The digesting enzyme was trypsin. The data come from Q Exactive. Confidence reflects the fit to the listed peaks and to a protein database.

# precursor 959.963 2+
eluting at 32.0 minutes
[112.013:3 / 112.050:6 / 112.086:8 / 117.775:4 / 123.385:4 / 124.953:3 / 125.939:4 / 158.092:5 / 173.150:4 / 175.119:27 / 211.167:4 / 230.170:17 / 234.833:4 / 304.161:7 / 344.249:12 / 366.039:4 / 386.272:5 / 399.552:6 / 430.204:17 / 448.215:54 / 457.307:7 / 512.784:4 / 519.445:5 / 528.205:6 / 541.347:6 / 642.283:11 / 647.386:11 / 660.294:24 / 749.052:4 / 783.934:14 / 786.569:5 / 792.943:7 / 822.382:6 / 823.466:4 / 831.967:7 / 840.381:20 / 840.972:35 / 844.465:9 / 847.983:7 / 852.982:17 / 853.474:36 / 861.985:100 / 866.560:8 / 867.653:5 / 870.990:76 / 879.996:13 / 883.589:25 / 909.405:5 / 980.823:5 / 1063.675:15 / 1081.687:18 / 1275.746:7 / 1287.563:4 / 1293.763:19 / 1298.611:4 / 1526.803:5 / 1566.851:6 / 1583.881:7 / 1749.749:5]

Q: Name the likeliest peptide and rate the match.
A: [TMT6plex]-RAK[TMT6plex]S[Phospho]PTPDGS[Phospho]ER (high)

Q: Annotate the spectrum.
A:
ion	m/z
y1	175.12
b4-H3PO4	883.59
y8-H3PO4	840.38
b8-H3PO4	1293.76
b6-H3PO4	1081.69
y4-H3PO4	430.20
intact tag	230.17
y6-H3PO4	642.28
b8-H3PO4²⁺	647.39
immonium R-NH3	112.09
b2	457.31
y2	304.16
b6-H3PO4²⁺	541.35
a3	786.57
y1-NH3	158.09
b1	386.27

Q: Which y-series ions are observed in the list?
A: y1 and y2.

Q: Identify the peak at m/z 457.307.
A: The ion b2 gives the peak at m/z 457.307; it corresponds to the first 2 residues (RA), charge 1+.

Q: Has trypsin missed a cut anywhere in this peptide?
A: missed=2; after R1 and K3.